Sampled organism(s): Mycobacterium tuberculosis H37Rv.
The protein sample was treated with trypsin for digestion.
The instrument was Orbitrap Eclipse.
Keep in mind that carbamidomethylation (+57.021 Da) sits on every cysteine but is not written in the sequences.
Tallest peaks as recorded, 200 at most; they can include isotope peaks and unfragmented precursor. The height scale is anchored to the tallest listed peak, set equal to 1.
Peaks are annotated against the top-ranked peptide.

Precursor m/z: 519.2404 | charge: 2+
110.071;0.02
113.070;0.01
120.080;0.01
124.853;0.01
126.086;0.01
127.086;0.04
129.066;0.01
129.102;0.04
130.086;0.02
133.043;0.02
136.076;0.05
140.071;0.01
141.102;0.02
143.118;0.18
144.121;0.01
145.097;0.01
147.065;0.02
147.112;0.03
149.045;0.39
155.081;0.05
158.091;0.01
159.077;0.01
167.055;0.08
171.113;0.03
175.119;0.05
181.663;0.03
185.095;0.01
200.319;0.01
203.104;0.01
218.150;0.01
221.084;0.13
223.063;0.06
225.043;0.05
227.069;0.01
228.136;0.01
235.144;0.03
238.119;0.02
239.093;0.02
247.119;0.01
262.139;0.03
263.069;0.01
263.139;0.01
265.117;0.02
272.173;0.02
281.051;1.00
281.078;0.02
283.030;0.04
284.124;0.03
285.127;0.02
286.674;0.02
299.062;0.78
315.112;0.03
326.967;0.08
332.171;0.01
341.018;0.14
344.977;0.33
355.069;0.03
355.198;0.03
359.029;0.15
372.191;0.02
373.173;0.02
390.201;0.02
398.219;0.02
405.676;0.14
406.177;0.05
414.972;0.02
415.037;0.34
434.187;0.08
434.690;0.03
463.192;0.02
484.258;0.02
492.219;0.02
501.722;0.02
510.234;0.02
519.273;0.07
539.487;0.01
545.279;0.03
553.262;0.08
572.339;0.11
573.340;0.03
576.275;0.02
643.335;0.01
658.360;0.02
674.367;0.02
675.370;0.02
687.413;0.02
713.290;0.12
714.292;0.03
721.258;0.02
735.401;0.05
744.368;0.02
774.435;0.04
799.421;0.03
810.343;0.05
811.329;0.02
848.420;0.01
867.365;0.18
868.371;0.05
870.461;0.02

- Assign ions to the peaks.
  147.11 = y1 +K, 262.14 = y2 +D, 390.20 = y3 +Q, 553.26 = y4 +Y, 713.29 = y5 +C, 810.34 = y6 +P, 405.68 = y6^2, 867.37 = y7 +G, 434.19 = y7^2, 171.11 = b2 +GI, 228.14 = b3 +G, 129.10 = y1-18, 130.09 = y1-17, 372.19 = y3-18, 373.17 = y3-17, 143.12 = a2, 510.23 = p-18^2, 133.04 = immonium C(cam), 136.08 = immonium Y, 144.12 = a2 isotope, 406.18 = y6^2 isotope, 434.69 = y7^2 isotope, 714.29 = y5 isotope, 868.37 = y7 isotope

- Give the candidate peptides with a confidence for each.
  GIGPCYQDK
Probability: 99%

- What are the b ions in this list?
  b2 and b3.

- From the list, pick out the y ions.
  y1, y2, y3, y4, y5, y6 and y7.

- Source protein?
  Adenylosuccinate synthetase (purA, P9WHN3), residues 132 to 140.